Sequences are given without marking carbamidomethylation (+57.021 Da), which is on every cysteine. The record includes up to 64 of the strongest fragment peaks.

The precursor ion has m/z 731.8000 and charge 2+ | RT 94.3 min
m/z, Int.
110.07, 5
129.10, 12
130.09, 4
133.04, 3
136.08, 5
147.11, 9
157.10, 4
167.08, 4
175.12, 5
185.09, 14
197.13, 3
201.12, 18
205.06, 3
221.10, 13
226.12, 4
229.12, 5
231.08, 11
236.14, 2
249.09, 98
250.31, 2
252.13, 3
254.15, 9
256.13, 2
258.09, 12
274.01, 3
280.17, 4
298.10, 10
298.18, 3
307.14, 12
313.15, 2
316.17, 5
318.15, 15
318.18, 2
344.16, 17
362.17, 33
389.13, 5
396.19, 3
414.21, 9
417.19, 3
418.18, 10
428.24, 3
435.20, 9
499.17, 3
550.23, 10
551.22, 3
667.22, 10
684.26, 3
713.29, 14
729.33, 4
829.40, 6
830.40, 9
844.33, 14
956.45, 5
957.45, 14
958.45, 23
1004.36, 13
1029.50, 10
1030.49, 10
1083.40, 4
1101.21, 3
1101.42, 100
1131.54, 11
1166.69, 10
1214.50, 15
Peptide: M(ox)TLPCMYDQCK, 0.99
Formula: C59H95N15O20S4
Monoisotopic mass: 1461.5761 Da
Explained intensity: 66%
Cleavages seen: 9 of 10
Protein: Glucocorticoid receptor (NR3C1, P04150)
Position in protein: 634-644
Observed mass: 1461.585 Da
Identified fragments:
mz,ion
129.10,y1-H2O
130.09,y1-NH3
133.04,imm C(cam)
136.08,imm Y
147.11,y1
185.09,b2-CH4SO
221.10,a2
231.08,b2-H2O
249.09,b2
258.09,internal PC
298.18,b3-CH4SO
307.14,y2
344.16,b3-H2O
362.17,b3
389.13,internal PCM
417.19,y3-H2O
418.18,y3-NH3
435.20,y3
550.23,y4
667.22,internal PCMYD
713.29,y5
844.33,y6
1004.36,y7
1083.40,y8-H2O
1101.42,y8
1214.50,y9

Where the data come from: The sample comes from Homo sapiens. Recorded for this sample: strain: HEK293T; material: cells; method: Q Exactive, data-dependent MS/MS. The proteins were cleaved with trypsin. Acquired with HCD fragmentation.